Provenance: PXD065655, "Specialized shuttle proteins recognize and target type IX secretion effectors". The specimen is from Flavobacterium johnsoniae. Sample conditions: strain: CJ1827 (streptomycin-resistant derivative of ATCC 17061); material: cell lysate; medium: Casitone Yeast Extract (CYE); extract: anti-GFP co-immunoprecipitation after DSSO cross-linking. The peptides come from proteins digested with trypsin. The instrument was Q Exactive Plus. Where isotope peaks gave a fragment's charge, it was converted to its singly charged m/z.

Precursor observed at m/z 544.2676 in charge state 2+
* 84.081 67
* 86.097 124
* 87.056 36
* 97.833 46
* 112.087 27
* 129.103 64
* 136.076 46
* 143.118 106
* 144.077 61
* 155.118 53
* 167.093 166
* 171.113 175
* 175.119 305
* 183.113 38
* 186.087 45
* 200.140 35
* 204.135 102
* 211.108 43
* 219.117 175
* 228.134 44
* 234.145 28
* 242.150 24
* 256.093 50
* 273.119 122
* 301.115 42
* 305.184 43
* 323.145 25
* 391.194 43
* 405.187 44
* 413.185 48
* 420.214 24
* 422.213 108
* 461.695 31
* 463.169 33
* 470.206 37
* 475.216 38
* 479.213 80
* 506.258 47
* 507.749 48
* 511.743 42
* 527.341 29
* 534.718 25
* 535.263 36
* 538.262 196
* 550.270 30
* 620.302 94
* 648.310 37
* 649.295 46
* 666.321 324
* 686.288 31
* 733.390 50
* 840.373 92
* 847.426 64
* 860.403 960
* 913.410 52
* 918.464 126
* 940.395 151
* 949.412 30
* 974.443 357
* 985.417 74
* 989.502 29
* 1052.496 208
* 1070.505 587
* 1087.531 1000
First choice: not identified
Precursor neutral mass: 1086.521 Da